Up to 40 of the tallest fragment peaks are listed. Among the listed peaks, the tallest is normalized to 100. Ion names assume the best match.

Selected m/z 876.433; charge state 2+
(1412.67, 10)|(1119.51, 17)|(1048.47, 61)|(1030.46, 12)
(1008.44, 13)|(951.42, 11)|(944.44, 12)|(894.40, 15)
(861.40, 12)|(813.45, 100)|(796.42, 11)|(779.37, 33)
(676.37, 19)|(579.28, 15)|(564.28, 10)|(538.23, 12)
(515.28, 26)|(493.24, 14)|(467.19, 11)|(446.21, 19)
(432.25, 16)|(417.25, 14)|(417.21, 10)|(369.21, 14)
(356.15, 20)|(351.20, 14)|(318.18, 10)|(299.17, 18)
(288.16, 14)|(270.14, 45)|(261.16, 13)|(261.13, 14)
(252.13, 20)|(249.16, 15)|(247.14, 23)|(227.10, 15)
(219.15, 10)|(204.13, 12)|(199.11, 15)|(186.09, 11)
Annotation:
- 204.13: y2
- 261.16: y3
- 493.24: y5
- 564.28: y6
- 779.37: y9
- 894.40: y10
- 951.42: y11
- 1048.47: y12
- 1119.51: y13
- 288.16: b3
- 1030.46: y12-18
- 270.14: b3-18
- 369.21: b4-18
- 318.18: internal FVA
- 417.25: internal VFVA
Rank 1: VSTVFVAPGN[Deamidated]GGTATMGGK [98%]
Modifications: deamidation on N10
Calculated monoisotopic mass: 1750.8560 Da
Share of listed intensity explained: 39%
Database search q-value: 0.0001
Protein: Phosphoribosylamine--glycine ligase (purD, Q8KBV8)
Protein positions: 25-43

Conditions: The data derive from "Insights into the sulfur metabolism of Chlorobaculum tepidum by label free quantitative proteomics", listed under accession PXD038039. This sample is of Chlorobaculum tepidum TLS origin. The sample: material: whole cell lysate; time: 40 hours post incubation. Digestion of the proteins employed trypsin. Which fragmentation method? HCD.